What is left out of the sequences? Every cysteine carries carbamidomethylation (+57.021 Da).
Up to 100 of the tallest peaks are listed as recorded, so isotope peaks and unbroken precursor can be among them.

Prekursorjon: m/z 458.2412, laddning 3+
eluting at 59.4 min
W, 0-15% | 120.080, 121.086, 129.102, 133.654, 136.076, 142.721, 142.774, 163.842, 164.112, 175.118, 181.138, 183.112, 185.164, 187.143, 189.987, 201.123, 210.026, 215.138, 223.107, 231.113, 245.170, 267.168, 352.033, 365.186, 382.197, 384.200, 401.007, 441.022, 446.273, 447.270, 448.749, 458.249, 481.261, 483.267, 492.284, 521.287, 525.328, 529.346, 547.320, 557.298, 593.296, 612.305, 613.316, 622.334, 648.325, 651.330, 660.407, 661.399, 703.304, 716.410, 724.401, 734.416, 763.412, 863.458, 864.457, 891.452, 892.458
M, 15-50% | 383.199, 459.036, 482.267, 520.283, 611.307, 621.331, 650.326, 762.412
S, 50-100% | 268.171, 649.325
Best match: VR(+6.02)EEEIEVDSR(+6.02)
Certainty: 0.99
PTMs: a heavy SILAC label on R2 and a heavy SILAC label on R11
Precursor mass error: -1.1 ppm
Intensity explained: 72%
Bonds covered: 7 of 10
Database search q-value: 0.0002
Taxon: Homo sapiens
Ion assignments: b5 (649.325), y2 (268.171), y5 (611.307), a5 (621.331), y3 (383.199), y4 (482.267), b5+i (650.326), b4 (520.283), b6 (762.412), b7 (891.452), y5-H2O (593.296), y5+i (612.305), a6 (734.416), y1 (181.138), b5+2i (651.330), a5+i (622.334), a4 (492.284), b6+i (763.412), a7 (863.458), y4+i (483.267), b2-NH3 (245.170), b7+i (892.458), b4+i (521.287), y3+i (384.200), y1-NH3 (164.112), y6 (724.401), a7+i (864.457), y3-H2O (365.186)

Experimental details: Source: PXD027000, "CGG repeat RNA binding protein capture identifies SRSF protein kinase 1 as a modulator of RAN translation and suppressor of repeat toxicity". Sampled organism(s): Homo sapiens. Experimental condition: strain: HEK293T; material: cells; extract: FLAG pull-down of PP7-tagged RNA. The proteins had been digested by trypsin. Note that the data were acquired on Orbitrap Fusion with HCD fragmentation.